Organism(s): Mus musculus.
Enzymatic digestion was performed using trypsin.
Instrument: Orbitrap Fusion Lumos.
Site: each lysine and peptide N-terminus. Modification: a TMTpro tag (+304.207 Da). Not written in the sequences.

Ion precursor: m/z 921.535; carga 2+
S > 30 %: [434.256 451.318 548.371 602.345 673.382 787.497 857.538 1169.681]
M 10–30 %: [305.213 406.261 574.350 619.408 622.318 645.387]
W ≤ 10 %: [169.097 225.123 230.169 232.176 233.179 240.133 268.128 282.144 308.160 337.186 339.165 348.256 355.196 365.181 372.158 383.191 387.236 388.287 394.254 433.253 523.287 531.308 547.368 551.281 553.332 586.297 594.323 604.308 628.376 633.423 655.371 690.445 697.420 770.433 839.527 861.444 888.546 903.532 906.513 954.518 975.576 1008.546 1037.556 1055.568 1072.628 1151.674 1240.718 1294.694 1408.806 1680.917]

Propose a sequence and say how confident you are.
EPAAPPSTPAAPK (prob. 99%)

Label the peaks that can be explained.
y2 548.37, b1 434.26, b4 673.38, y9 1169.68, b3 602.35, y5 787.50, y1 451.32, y3 619.41, a4 645.39, a1 406.26, cleaved tag 305.21, a3 574.35, y8 1072.63, internal PPST 383.19, internal PPSTPA 551.28, b2 531.31, y6 888.55, internal PAA 240.13, y12 1408.81, internal PA 169.10, y7 975.58, b8 1055.57, internal PAAP 337.19, y4 690.45, b5 770.43, b11 1294.69, y10 1240.72, internal PPS 282.14, b7 954.52, b8-H2O 1037.56, y9-H2O 1151.67, b4-H2O 655.37

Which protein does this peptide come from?
Reticulon-4 (Rtn4, Q99P72), residues 149 to 161.

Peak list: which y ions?
y1, y2, y3, y4, y5, y6, y7, y8, y9, y10 and y12.